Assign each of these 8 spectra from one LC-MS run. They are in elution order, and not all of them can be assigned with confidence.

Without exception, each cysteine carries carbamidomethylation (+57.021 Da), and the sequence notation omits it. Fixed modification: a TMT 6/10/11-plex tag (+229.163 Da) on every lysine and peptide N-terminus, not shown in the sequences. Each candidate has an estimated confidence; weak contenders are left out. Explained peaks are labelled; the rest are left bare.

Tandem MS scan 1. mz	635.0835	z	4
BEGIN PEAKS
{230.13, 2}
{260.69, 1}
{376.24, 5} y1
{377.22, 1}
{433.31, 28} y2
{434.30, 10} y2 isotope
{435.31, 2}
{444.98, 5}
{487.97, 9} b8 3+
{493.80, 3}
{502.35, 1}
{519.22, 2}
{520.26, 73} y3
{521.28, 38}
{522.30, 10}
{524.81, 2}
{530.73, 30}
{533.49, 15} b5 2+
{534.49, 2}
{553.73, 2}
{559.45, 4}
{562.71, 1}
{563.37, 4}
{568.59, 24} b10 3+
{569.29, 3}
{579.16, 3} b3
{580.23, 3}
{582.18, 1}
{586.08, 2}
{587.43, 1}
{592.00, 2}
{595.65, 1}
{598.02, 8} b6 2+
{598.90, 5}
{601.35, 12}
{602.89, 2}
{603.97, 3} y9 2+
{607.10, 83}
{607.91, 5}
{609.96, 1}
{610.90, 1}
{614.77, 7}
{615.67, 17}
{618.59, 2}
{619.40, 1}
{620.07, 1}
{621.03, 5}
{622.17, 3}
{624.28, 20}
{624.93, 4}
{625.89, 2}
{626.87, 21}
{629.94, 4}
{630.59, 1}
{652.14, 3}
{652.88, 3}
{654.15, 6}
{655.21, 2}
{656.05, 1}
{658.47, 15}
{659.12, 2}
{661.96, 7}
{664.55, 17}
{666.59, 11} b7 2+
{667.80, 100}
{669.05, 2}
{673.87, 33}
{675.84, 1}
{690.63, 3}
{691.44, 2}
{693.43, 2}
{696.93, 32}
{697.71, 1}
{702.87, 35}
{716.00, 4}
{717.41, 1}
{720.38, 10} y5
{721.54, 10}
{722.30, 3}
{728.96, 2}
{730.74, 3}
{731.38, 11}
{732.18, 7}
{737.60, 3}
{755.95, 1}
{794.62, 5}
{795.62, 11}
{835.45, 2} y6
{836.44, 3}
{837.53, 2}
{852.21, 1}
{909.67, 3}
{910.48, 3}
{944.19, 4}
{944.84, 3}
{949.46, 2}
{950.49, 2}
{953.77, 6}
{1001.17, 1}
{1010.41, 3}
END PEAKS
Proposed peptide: FSDKEEHEQNDSISGK
Match confidence: 95%
PTMs: only the fixed ones
Calculated monoisotopic mass: 2536.3014 Da
Bond coverage: 10 of 15
Taxon: Homo sapiens
Observed mass: 2536.305 Da
Residues the ladder does not order: F1-D3, K4-E5, Q9-N10, S12-I13

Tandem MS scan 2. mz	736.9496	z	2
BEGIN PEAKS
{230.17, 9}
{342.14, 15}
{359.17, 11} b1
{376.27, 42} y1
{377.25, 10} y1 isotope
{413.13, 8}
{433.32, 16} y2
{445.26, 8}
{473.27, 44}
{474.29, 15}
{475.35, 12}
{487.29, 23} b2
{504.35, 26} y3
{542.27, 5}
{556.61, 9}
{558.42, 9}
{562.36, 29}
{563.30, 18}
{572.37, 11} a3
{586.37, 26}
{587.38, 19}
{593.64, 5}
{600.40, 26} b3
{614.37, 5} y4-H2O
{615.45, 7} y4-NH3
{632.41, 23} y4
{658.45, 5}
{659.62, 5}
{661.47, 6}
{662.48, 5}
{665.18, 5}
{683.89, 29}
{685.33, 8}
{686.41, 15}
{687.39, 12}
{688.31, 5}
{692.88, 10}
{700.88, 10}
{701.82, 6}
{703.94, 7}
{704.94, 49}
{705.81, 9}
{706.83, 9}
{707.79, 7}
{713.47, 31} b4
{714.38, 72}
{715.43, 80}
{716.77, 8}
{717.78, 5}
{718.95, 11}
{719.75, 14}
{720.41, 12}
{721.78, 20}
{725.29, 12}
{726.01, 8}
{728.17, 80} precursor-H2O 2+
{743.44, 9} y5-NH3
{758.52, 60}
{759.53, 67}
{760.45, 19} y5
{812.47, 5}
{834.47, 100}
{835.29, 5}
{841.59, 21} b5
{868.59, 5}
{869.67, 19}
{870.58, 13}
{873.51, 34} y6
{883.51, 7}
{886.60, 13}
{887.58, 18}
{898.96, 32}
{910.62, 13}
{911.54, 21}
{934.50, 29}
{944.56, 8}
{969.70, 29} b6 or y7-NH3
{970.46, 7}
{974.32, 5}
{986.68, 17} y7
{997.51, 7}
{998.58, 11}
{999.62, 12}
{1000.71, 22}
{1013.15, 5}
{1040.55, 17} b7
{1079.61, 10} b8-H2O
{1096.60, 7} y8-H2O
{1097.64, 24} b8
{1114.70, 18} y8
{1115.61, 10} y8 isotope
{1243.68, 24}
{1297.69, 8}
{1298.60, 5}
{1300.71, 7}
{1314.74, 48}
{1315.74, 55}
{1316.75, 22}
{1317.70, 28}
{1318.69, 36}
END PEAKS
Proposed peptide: EQILQQAGK
Match confidence: 95%
PTMs: only the fixed ones
Calculated monoisotopic mass: 1471.8764 Da
Bond coverage: 8 of 8
Taxon: Homo sapiens
Observed mass: 1471.885 Da
Residues the ladder does not order: none

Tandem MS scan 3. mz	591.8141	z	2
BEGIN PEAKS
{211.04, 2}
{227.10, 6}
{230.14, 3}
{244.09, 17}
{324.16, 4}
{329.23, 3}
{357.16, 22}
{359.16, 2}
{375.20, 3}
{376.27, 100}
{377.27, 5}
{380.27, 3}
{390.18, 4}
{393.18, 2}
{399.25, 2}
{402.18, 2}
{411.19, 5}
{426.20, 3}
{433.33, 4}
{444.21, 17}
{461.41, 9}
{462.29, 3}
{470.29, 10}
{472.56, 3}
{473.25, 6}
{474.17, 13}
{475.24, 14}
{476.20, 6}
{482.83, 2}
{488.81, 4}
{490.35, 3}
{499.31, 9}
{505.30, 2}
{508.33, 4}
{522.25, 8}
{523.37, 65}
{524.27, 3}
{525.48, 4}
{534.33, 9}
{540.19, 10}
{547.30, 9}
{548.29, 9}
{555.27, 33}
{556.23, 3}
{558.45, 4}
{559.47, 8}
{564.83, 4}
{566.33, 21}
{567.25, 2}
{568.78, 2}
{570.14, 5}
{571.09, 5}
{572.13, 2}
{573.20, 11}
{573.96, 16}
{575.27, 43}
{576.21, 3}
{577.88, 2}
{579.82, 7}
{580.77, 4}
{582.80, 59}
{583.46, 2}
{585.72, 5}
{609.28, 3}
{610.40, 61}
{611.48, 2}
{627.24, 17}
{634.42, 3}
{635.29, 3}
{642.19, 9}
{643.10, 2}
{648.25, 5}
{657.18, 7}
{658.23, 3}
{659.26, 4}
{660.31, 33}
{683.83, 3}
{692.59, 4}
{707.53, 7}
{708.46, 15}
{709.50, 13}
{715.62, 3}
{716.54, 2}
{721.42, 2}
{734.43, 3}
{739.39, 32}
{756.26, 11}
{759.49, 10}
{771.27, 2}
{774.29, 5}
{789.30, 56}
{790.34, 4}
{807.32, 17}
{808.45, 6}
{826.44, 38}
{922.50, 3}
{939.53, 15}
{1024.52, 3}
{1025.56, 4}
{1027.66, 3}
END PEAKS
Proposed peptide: unidentified
Observed mass: 1181.614 Da

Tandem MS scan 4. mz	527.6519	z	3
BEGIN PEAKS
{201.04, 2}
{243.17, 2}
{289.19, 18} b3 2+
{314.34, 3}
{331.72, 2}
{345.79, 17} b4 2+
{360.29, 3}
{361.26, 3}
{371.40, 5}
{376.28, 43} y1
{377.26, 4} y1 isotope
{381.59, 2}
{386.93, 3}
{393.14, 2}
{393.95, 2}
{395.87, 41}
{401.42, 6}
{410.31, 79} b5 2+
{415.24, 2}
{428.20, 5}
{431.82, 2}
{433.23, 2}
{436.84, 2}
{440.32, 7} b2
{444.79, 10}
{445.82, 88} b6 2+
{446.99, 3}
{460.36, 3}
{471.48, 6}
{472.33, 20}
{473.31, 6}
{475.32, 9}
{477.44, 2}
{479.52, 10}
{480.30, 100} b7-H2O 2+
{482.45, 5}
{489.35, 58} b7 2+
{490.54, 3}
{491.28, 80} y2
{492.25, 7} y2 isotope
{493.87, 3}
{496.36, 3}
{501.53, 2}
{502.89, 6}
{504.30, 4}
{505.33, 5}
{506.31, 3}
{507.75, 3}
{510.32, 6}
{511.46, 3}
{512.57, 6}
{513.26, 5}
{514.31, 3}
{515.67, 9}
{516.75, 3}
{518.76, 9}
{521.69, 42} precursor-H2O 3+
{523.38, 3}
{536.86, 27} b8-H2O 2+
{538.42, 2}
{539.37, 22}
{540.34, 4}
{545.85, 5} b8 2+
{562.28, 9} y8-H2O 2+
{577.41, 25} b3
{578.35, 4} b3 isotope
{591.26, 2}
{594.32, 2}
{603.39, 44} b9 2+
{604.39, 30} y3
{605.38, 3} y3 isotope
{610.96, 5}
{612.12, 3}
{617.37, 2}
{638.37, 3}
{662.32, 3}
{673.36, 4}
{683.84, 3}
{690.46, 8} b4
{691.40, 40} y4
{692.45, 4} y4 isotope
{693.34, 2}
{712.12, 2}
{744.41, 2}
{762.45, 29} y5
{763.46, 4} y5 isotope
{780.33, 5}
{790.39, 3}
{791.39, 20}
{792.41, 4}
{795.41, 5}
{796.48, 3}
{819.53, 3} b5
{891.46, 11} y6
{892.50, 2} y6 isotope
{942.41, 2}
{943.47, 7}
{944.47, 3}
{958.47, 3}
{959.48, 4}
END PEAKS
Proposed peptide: PLHLEASLDK
Match confidence: 90%
PTMs: only the fixed ones
Calculated monoisotopic mass: 1579.9339 Da
Bond coverage: 8 of 9
Observed mass: 1579.934 Da
Residues the ladder does not order: P1-L2

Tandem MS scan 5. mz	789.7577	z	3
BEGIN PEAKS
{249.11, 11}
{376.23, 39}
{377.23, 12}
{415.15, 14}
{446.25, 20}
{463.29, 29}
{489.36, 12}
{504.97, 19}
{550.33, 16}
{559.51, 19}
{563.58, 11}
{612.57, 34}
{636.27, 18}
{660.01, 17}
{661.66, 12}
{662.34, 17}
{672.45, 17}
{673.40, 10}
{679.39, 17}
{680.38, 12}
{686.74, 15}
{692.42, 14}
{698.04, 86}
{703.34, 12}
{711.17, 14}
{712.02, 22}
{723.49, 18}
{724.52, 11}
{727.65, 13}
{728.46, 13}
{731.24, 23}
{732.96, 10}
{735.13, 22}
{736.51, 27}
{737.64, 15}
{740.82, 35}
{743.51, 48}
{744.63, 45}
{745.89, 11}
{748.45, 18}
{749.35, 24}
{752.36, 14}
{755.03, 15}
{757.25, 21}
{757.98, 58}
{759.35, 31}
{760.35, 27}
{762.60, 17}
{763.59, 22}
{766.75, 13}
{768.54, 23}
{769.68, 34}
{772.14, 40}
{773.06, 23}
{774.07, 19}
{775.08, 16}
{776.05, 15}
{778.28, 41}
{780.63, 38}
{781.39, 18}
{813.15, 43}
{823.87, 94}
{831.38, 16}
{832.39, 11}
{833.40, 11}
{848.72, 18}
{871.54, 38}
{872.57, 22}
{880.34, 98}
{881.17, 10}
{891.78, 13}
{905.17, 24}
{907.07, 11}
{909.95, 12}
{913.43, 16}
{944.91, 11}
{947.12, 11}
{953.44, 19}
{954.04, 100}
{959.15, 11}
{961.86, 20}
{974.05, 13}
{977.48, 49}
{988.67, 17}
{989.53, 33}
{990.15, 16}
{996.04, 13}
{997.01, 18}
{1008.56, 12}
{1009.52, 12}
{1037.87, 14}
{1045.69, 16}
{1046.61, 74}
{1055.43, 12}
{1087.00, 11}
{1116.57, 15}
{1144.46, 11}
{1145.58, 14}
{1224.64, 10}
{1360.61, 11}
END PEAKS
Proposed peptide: no peptide assigned
Observed mass: 2366.251 Da

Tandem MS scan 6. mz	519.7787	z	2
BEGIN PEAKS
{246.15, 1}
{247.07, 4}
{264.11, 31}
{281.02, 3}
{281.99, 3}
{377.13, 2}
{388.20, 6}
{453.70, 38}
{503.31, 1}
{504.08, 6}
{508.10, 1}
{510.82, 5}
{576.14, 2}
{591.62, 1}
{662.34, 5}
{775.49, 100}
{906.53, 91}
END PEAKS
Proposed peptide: no confident match
Observed mass: 1037.543 Da

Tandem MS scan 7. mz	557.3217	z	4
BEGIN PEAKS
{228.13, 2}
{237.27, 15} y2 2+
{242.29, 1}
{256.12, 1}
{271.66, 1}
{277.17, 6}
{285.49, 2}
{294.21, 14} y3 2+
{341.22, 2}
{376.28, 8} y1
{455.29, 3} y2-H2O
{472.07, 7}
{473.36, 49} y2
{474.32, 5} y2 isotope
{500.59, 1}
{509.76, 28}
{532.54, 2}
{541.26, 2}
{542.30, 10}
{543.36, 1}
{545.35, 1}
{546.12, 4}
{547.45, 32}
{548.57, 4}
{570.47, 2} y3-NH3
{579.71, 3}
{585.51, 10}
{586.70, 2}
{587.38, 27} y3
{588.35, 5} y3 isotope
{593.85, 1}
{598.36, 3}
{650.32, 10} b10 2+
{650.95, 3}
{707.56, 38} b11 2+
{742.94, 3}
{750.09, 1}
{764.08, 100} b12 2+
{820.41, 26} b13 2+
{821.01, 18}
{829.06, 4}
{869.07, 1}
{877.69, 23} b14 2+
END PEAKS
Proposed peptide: EGAQFSSHLINLLNPK
Match confidence: 90%
PTMs: only the fixed ones
Calculated monoisotopic mass: 2225.2574 Da
Bond coverage: 6 of 15
Taxon: Homo sapiens
Observed mass: 2225.258 Da
Residues the ladder does not order: E1-I10

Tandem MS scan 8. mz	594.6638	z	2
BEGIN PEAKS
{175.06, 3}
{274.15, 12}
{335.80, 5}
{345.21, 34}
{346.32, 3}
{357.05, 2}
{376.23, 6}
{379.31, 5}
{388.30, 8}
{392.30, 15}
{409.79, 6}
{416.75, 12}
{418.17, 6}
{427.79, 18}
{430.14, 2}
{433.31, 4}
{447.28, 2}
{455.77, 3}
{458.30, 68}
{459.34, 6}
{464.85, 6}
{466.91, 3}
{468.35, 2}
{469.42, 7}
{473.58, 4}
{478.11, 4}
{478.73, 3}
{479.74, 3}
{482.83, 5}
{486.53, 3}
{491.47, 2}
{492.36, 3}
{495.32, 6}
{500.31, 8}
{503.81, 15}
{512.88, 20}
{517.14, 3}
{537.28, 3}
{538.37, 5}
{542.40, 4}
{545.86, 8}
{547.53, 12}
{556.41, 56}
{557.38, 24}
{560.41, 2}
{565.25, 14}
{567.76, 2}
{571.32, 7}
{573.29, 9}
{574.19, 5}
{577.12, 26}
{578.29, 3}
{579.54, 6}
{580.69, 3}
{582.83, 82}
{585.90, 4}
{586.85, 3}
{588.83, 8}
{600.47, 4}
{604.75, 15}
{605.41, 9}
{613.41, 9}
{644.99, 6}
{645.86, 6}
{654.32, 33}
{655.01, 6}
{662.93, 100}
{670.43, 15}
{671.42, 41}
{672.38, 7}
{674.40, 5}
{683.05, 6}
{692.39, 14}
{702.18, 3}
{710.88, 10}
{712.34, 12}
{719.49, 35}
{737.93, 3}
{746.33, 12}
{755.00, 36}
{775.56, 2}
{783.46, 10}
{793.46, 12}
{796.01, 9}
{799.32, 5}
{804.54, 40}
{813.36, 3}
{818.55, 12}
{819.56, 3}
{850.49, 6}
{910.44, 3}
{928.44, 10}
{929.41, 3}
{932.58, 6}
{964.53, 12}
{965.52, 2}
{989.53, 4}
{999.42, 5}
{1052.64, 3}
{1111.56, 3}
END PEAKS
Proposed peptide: not identified
Observed mass: 1187.313 Da

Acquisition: The analysed material came from Homo sapiens. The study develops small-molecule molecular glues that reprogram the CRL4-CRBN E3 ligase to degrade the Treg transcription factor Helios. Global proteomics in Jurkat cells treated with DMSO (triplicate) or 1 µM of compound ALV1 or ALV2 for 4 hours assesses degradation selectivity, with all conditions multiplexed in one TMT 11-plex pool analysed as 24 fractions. The sample: run type: fraction series; strain: Jurkat; material: cells; health: T-cell acute lymphoblastic leukemia cell line; time: 4 hours; tmt channels: vehicle (DMSO) x3, ALV1 1 µM, ALV2 1 µM; fraction: 3. Cleavage enzyme: trypsin. Recorded with CID fragmentation (instrument: Orbitrap Fusion Lumos). Fragment m/z values are accurate only to about 0.5.